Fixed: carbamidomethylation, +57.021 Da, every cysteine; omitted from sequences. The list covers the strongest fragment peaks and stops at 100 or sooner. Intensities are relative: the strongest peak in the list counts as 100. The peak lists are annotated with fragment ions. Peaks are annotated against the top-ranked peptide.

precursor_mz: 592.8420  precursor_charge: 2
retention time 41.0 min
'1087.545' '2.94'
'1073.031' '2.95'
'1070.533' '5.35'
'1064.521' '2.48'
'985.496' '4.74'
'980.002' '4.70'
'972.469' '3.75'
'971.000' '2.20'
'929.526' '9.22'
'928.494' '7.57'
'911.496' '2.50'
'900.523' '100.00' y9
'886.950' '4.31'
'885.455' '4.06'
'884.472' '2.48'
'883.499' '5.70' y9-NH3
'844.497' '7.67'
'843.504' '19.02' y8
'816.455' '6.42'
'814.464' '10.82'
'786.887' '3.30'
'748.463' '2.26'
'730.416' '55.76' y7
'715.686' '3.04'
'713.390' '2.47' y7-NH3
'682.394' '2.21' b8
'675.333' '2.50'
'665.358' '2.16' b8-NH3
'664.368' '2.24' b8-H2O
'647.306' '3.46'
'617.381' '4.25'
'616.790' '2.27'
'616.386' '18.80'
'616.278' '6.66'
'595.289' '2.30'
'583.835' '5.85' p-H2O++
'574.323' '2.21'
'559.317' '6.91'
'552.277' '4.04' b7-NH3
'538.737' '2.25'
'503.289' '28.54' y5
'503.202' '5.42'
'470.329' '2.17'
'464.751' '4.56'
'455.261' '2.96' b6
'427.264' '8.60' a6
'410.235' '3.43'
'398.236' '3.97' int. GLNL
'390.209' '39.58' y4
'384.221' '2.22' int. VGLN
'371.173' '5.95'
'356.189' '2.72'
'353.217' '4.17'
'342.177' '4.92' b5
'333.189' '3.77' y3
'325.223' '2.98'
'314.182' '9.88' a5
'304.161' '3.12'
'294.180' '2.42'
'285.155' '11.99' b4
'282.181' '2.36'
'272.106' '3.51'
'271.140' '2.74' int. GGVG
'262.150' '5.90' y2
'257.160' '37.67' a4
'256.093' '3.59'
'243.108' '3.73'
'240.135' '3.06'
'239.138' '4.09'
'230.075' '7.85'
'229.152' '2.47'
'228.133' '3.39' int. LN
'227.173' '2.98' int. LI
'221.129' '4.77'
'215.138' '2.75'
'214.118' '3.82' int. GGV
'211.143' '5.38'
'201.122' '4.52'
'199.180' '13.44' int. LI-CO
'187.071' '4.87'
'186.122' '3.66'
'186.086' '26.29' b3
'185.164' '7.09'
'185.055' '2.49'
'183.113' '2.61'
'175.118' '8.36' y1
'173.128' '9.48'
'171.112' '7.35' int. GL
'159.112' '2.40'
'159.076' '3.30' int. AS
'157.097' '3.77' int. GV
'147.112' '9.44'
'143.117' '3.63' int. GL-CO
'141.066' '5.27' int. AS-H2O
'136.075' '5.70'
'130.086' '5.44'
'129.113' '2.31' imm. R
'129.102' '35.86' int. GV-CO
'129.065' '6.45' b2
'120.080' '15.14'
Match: AGGVGLNLIGASR
Confidence: confident, 99%
Competing matches: n/a
Elemental formula: C50H89N17O16
Calculated monoisotopic mass: 1183.6673 Da
From protein: DNA repair and recombination protein RAD54-like (rad-54.b, Q9U2S8)
Protein positions: 595-607
Protein's organism: Caenorhabditis elegans

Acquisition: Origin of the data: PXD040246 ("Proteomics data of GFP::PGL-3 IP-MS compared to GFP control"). In terms of species, the sample is from Caenorhabditis elegans. Experimental condition: material: embryos; treatment: heat stress (26 °C); extract: GFP-Trap immunoprecipitation. The sample was digested using trypsin. MS/MS on Orbitrap Exploris 480, fragmentation by HCD.